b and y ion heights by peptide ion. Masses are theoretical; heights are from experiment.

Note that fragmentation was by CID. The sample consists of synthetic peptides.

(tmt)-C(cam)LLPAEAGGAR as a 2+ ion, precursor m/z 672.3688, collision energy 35
360.199 | 2 <y4>
390.201 | 35 <b1>
431.236 | 48 <y5>
503.285 | 55 <b2>
560.279 | 3 <y6>
616.369 | 96 <b3>
631.316 | 3 <y7>
713.422 | 2 <b4>
728.369 | 100 <y8>
784.459 | 9 <b5>
841.453 | 33 <y9>
913.501 | 39 <b6>
954.537 | 33 <y10>
984.539 | 8 <b7>
1041.560 | 4 <b8>
1098.582 | 6 <b9>
1169.619 | 8 <b10>

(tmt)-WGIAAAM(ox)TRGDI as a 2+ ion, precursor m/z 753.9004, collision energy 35
416.250 | 11 <b1>
460.251 | 2 <y4>
473.271 | 9 <b2>
561.299 | 4 <y5>
586.355 | 21 <b3>
602.329 | 12 <b9++>
630.840 | 3 <b10++>
657.392 | 32 <b4>
688.353 | 100 <b11++>
708.334 | 5 <y6>
728.429 | 13 <b5>
779.372 | 3 <y7>
799.466 | 12 <b6>
850.409 | 6 <y8>
921.446 | 13 <y9>
946.502 | 4 <b7>
1034.530 | 2 <y10>
1047.549 | 1 <b8>
1091.551 | 12 <y11>

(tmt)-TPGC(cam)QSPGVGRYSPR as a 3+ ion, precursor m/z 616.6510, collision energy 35
175.119 | 1 <y1>
272.172 | 5 <y2>
331.218 | 37 <b1>
359.204 | 6 <y3>
368.198 | 3 <y6++>
417.733 | 2 <y7++>
428.271 | 2 <b2>
446.243 | 5 <y8++>
485.292 | 18 <b3>
494.770 | 21 <y9++>
522.267 | 13 <y4>
538.286 | 10 <y10++>
602.315 | 100 <y11++>
645.323 | 18 <b4>
663.843 | 13 <b11++>
678.368 | 6 <y5>
682.330 | 3 <y12++>
710.841 | 7 <y13++>
735.390 | 5 <y6>
745.375 | 10 <b12++>
759.368 | 100 <y14++>
773.381 | 15 <b5>
788.891 | 18 <b13++>
834.458 | 5 <y7>
837.417 | 21 <b14++>
860.413 | 20 <b6>
891.480 | 2 <y8>
988.532 | 3 <y9>
1014.488 | 2 <b8>
1075.564 | 5 <y10>

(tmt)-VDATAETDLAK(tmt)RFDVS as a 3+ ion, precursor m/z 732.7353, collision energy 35
329.239 | 5 <b1>
444.266 | 20 <b2>
515.303 | 3 <b3>
526.309 | 3 <y7++>
582.851 | 100 <y8++>
616.350 | 10 <b4>
623.315 | 15 <y5>
640.364 | 3 <y9++>
687.387 | 10 <b5>
690.888 | 31 <y10++>
755.409 | 2 <y11++>
787.445 | 7 <b11++>
790.928 | 3 <y12++>
816.430 | 18 <b6>
841.452 | 5 <y13++>
876.970 | 34 <y14++>
917.478 | 10 <b7>
934.484 | 28 <y15++>
996.544 | 2 <b14++>
1032.505 | 44 <b8>
1164.694 | 2 <y8>

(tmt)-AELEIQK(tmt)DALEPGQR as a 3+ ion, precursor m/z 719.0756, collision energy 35
301.207 | 2 <b1>
430.250 | 5 <b2>
457.252 | 47 <y4>
543.334 | 2 <b3>
586.294 | 3 <y5>
621.854 | 4 <y9++>
635.892 | 5 <b7++>
672.377 | 8 <b4>
685.883 | 2 <y10++>
693.406 | 28 <b8++>
699.378 | 3 <y6>
728.924 | 8 <b9++>
742.425 | 9 <y11++>
770.416 | 21 <y7>
785.461 | 20 <b5>
806.946 | 2 <y12++>
849.988 | 100 <b11++>
863.488 | 6 <y13++>
885.442 | 3 <y8>
913.519 | 3 <b6>
927.025 | 1 <b13++>
928.010 | 2 <y14++>
991.054 | 10 <b14++>

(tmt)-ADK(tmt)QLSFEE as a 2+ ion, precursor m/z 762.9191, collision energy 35
277.103 | 1 <y2>
301.207 | 3 <b1>
416.234 | 25 <b2>
451.279 | 17 <b4++>
507.821 | 25 <b5++>
551.337 | 38 <b6++>
624.871 | 37 <b7++>
689.393 | 100 <b8++>
773.492 | 2 <b3>
901.551 | 5 <b4>
1014.635 | 4 <b5>
1101.667 | 3 <b6>
1109.604 | 27 <y7>
1224.631 | 4 <y8>

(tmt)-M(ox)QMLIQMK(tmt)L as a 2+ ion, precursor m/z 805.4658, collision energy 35
489.360 | 33 <y2>
620.400 | 33 <y3>
739.919 | 100 <b8++>
748.459 | 67 <y4>
749.389 | 33 <b4>

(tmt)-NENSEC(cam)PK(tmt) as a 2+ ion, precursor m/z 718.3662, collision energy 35
344.213 | 27 <b1>
376.276 | 18 <y1>
473.328 | 100 <y2>
546.763 | 3 <y7++>
587.299 | 14 <b3>
633.359 | 52 <y3>
674.331 | 51 <b4>
762.402 | 12 <y4>
803.373 | 57 <b5>
849.434 | 28 <y5>
963.477 | 82 <y6>
1060.457 | 4 <b7>
1092.519 | 15 <y7>

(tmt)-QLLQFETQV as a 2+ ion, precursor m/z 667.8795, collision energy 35
246.145 | 10 <y2>
347.193 | 22 <y3>
358.229 | 6 <b1>
471.313 | 13 <b2>
476.235 | 11 <y4>
584.397 | 39 <b3>
623.304 | 39 <y5>
712.456 | 76 <b4>
751.362 | 18 <y6>
859.524 | 42 <b5>
864.446 | 5 <y7>
977.530 | 4 <y8>
988.567 | 100 <b6>
1089.614 | 41 <b7>
1217.673 | 1 <b8>

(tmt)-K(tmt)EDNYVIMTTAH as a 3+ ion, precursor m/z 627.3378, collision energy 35
227.114 | 8 <y2>
280.628 | 3 <y5++>
294.218 | 4 <b1++>
328.162 | 4 <y3>
358.739 | 8 <b2++>
416.252 | 60 <b3++>
429.209 | 5 <y4>
473.274 | 8 <b4++>
554.806 | 23 <b5++>
560.250 | 8 <y5>
582.771 | 6 <y10++>
587.428 | 3 <b1>
604.340 | 69 <b6++>
647.293 | 3 <y11++>
660.882 | 97 <b7++>
673.334 | 9 <y6>
716.471 | 3 <b2>
726.402 | 100 <b8++>
772.402 | 4 <y7>
776.926 | 46 <b9++>
827.450 | 24 <b10++>
831.498 | 9 <b3>
862.968 | 58 <b11++>
1049.508 | 10 <y9>
1108.604 | 3 <b5>
1207.672 | 4 <b6>
1320.756 | 4 <b7>

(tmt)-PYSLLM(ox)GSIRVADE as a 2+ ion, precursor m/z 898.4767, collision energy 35
577.318 | 8 <b3>
682.384 | 8 <b10++>
690.402 | 15 <b4>
735.369 | 8 <y13++>
767.437 | 15 <b12++>
803.486 | 23 <b5>
824.950 | 100 <b13++>
846.432 | 15 <y8>